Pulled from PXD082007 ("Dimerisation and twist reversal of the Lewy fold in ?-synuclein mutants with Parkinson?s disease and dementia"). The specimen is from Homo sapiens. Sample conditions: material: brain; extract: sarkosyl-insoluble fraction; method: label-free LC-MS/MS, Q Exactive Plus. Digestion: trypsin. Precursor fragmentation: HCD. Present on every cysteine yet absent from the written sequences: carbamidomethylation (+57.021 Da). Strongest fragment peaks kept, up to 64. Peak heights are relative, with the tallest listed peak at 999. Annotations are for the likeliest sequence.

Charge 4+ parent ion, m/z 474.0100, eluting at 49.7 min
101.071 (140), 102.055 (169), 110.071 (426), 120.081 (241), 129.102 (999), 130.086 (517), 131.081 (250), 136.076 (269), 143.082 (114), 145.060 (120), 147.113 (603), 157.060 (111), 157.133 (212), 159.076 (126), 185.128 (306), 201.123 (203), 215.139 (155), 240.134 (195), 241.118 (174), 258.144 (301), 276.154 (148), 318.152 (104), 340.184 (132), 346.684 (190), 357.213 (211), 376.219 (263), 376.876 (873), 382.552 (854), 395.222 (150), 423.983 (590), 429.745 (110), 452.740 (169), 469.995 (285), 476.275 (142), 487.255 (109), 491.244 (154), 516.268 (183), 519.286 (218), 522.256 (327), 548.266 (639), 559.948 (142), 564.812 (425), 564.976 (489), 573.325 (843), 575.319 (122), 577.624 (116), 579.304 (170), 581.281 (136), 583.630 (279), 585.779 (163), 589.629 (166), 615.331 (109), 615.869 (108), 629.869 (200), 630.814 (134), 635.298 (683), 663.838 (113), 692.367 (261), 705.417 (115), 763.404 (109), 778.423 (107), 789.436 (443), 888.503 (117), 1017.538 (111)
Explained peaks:
mz,ion
129.10,y1-H2O
382.55,b10³⁺
573.33,b10²⁺
635.30,y6
548.27,y5
147.11,y1
130.09,y1-NH3
110.07,imm H
564.81,b10-NH3²⁺
258.14,b2
376.22,y3
357.21,b3
629.87,b11²⁺
240.13,b2-H2O
241.12,b2-NH3
102.06,imm E
491.24,y4
101.07,imm Q
340.18,b3-NH3
663.84,y12²⁺
318.15,y6²⁺
Match: KEVPIHRVADISGDTQK 0.99
Modifications: none
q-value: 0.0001
Measured neutral mass: 1892.011 Da
Residues whose order the peaks leave open: K1-E2, P4-I5, H6-D10, T15-Q16